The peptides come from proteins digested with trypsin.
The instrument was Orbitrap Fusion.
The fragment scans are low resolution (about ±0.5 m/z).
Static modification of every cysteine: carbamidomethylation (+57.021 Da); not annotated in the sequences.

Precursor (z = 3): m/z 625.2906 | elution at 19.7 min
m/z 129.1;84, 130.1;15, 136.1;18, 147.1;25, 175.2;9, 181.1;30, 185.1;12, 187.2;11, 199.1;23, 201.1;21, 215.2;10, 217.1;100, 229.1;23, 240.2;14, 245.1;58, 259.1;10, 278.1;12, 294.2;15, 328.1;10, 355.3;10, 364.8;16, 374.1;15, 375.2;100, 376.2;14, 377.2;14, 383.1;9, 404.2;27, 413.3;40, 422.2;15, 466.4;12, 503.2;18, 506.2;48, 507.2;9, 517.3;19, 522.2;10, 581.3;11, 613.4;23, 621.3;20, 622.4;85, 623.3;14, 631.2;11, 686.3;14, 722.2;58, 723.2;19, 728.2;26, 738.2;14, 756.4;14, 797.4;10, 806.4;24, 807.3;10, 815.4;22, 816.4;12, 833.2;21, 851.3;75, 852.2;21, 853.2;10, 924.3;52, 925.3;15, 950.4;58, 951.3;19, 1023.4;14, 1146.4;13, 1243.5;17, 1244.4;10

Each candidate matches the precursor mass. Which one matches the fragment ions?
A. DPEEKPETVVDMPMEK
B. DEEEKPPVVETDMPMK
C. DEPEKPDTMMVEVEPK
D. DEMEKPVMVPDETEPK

DEEEKPPVVETDMPMK (B). Match counts for b and y ions: 3 for A, 22 for B, 5 for C and 6 for D.

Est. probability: 99%
Assignments: 129.1 y1-H2O+, 147.1 y1+, 217.1 a2+, 245.1 b2+, 278.1 y2+, 364.8 b6++, 374.1 b3+, 375.2 y3+, 376.2 y3+ M+1, 413.3 b7++, 503.2 b4+, 506.2 y4+, 507.2 y4+ M+1, 621.3 y5+, 622.4 y11++, 631.2 b5+, 686.3 y12++, 722.2 y6+, 723.2 y6+ M+1, 728.2 b6+, 797.4 a7+, 815.4 y14++, 851.3 y7+, 852.2 y7+ M+1, 924.3 b8+, 925.3 b8+ M+1, 950.4 y8+, 951.3 y8+ M+1, 1023.4 b9+, 1146.4 y10+, 1243.5 y11+, 1244.4 y11+ M+1